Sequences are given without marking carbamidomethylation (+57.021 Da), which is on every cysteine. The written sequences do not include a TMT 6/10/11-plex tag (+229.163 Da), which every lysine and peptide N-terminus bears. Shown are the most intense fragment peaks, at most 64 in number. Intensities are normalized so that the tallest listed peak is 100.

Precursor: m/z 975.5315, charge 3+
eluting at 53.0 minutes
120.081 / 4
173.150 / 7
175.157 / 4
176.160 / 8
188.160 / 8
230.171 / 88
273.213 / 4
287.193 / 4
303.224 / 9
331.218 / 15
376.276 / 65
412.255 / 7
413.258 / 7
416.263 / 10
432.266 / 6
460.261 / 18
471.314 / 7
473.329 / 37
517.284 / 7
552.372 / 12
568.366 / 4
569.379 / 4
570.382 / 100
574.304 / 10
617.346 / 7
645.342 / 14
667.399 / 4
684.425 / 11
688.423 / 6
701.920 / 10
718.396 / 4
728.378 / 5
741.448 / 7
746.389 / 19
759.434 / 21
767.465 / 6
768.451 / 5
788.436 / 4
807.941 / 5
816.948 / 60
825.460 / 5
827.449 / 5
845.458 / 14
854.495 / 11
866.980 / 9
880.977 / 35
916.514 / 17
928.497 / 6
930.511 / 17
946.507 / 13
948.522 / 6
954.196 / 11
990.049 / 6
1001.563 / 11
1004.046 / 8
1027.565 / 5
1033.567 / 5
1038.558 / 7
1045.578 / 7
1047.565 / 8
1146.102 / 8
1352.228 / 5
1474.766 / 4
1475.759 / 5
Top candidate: TEGGATVTVKDDQVFSM[Oxidation]NPPK - 0.99
Mods: oxidation on M17
Calculated monoisotopic mass: 2923.5570 Da
Cleavages seen: 20 of 20
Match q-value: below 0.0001
Residues whose order the peaks leave open: none
Peak labels: y1 376.276, y2 473.329, y3 570.382, y4 684.425, b1 331.218, b2 460.261, b3 517.284, b4 574.304, b5 645.342, b6 746.389, b7 845.458, b8 946.507, b9 1045.578, b10++ 701.920, b11++ 759.434, b12++ 816.948, b13++ 880.977, b14++ 930.511, b15++ 1004.046, b16++ 1047.565, y3-H2O 552.372, y4-NH3 667.399, y5-CH4SO 767.465, y6-CH4SO 854.495, y7-CH4SO 1001.563, b6-H2O 728.378, b7-H2O 827.449, b8-H2O 928.497, b9-H2O 1027.565, b12-H2O++ 807.941, b16-H2O++ 1038.558, a1 303.224, a2 432.266, a5 617.346, a6 718.396, precursor-CH4SO+++ 954.196, F immonium 120.081, cleaved tag 230.171

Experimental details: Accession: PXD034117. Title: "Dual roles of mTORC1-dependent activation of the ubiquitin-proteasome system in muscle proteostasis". The specimen is from Mus musculus. Conditions of this sample: material: skeletal muscle. Digest: trypsin. The instrument was Q Exactive HF.